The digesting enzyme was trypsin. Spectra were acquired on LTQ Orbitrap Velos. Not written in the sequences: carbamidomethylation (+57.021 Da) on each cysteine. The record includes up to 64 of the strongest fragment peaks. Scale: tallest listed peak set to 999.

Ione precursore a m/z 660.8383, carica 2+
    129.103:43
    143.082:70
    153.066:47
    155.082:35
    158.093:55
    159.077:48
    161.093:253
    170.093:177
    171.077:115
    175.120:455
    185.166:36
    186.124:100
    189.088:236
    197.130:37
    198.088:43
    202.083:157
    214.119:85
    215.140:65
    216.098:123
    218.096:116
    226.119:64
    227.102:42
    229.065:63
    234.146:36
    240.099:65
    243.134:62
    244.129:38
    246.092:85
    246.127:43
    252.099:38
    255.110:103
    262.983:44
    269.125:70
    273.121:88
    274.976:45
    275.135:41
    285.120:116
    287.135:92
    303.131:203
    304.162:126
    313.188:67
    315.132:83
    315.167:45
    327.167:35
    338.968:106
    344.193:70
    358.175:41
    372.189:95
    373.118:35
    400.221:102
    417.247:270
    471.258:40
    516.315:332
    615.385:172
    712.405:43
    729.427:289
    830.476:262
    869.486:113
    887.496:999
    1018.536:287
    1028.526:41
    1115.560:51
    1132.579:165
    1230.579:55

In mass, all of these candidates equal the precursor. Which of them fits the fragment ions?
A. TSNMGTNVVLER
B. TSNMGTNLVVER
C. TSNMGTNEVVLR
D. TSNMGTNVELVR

A = TSNMGTNVVLER. How many b and y ions does each candidate match? 12 for A, 10 for B, 9 for C and 10 for D.

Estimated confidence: 99%
Fragment assignments:
175.120,y1
304.162,y2
417.247,y3
516.315,y4
615.385,y5
729.427,y6
830.476,y7
887.496,y8
1018.536,y9
1132.579,y10
189.088,b2
303.131,b3
158.093,y1-NH3
287.135,y2-NH3
400.221,y3-NH3
712.405,y6-NH3
869.486,y8-H2O
1115.560,y10-NH3
171.077,b2-H2O
285.120,b3-H2O
161.093,a2
275.135,a3
159.077,int. GT
186.124,int. NV-CO
198.088,int. TN-H2O
202.083,int. SN
214.119,int. NV
215.140,int. LE-CO
216.098,int. TN
218.096,int. NM-CO
243.134,int. LE
246.092,int. NM
255.110,int. GTN-H2O
273.121,int. GTN
313.188,int. NVV
315.167,int. TNV
372.189,int. GTNV